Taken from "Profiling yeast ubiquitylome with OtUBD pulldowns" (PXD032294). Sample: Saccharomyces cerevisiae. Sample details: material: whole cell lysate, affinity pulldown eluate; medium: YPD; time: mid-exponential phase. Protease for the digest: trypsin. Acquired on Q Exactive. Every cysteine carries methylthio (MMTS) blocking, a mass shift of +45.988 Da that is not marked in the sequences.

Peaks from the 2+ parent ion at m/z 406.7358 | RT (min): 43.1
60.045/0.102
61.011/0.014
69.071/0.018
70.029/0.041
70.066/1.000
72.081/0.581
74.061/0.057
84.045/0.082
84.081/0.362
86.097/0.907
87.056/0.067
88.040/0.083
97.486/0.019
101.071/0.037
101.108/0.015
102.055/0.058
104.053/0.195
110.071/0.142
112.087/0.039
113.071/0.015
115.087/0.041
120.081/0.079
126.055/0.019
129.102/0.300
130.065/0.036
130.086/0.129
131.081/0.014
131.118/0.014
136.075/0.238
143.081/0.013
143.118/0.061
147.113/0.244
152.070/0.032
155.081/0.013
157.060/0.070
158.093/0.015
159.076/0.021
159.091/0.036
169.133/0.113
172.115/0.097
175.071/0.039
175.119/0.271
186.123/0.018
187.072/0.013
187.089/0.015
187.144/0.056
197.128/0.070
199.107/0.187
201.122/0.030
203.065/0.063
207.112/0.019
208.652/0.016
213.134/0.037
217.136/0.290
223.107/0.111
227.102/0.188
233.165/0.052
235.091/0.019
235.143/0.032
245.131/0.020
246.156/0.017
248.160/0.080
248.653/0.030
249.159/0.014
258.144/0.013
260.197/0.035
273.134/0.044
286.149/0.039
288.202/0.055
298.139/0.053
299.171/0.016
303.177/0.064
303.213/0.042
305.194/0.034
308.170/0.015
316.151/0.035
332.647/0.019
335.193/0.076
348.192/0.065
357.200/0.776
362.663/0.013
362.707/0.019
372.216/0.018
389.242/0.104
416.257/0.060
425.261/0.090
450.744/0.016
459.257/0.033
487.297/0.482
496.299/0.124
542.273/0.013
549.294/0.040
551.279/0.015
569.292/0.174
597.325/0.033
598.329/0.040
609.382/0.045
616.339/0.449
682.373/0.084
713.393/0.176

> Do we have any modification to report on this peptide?
None.

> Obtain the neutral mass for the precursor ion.
Mass (neutral) 811.457 Da, computed as (m/z − 1.00728) × 2.

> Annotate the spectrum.
175.119 [y1+] | 303.177 [y2+] | 416.257 [y3+] | 487.297 [y4+] | 616.339 [y5+] | 713.393 [y6+] | 357.200 [y6++] | 197.128 [b2+] | 158.093 [y1-NH3+] | 286.149 [y2-NH3+] | 598.329 [y5-H2O+] | 348.192 [y6-H2O++] | 169.133 [a2+] | 199.107 [internal-PE-CO] | 227.102 [internal-PE] | 298.139 [internal-PEA] | 70.066 [immonium P] | 72.081 [immonium V] | 84.045 [immonium E-H2O] | 86.097 [immonium L/I] | 101.071 [immonium Q] | 102.055 [immonium E] | 112.087 [immonium R-NH3]

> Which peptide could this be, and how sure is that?
VPEALQR
Assignment confidence: 0.99
Probably mixed in: SDLAHLR, 2+, precursor 406.22. Ions: 203.065 [b2+] | 288.202 [y2+] | 316.151 [b3+] | 425.261 [y3+] | 496.299 [y4+] | 609.382 [y5+]